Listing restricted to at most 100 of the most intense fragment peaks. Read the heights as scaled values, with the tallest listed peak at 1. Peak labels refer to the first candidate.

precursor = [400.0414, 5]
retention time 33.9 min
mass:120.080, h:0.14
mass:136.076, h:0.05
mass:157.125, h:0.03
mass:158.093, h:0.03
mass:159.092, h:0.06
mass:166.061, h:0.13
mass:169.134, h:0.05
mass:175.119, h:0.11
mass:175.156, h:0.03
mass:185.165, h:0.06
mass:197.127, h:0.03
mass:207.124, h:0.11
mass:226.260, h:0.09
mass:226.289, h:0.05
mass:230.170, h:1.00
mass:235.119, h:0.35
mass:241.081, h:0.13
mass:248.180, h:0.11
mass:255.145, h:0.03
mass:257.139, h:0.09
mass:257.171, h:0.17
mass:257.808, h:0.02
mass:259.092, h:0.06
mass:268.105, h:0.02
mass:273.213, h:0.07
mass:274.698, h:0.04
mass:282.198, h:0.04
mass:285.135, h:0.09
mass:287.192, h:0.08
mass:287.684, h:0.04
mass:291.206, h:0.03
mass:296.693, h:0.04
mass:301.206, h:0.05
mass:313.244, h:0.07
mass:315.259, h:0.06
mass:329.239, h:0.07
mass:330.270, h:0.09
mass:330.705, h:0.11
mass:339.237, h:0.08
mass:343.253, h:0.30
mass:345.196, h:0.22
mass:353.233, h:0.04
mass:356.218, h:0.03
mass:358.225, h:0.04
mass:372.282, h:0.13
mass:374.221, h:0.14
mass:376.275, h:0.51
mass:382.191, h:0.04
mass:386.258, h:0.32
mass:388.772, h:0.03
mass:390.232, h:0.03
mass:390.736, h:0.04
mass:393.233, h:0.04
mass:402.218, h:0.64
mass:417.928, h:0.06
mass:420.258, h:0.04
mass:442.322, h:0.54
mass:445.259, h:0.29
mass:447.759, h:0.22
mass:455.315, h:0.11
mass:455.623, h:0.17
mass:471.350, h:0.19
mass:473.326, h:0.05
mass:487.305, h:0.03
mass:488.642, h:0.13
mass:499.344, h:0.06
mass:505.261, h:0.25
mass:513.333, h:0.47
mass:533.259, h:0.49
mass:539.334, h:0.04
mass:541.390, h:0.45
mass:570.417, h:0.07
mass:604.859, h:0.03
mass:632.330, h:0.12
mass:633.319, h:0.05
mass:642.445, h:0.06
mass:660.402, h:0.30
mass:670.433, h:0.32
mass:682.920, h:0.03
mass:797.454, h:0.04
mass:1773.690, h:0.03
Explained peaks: 120.080: imm F; 230.170: intact tag; 257.171: y2 2+; 330.705: y3 2+; 345.196: b1; 374.221: a2; 376.275: y1; 402.218: b2; 417.928: y6 3+; 447.759: y5 2+; 455.623: y7 3+; 488.642: y8 3+; 505.261: a3; 513.333: y2; 533.259: b3; 570.417: int VLK[+229.1629]; 632.330: b4; 660.402: y3; 797.454: y4
Interpretation: [+229.1629]-N[+0.9840]GMVLK[+229.1629]PHFHK[+229.1629]
Est. probability: 99%
Molecular formula: C84[13C]12H153N20[15N]3O20S; Monoisotopic mass: 1995.1697 Da; Precursor mass error: +0.5 ppm; Explained intensity: 47%; Bond coverage: 10 of 10; From protein: Large ribosomal subunit protein eL13 (RPL13, P26373); Residues: 6-16; Taxon: Homo sapiens; Observed mass: 1995.171 Da; Order not shown by the fragments: none

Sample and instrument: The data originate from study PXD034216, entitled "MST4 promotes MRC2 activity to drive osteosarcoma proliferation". The sample was prepared from Homo sapiens. Experimental condition: strain: SaOS-2; material: osteosarcoma cells; tmt mix: MST4 overexpression and empty vector control, three replicates each. Enzyme: trypsin. Setup: Orbitrap Fusion, HCD.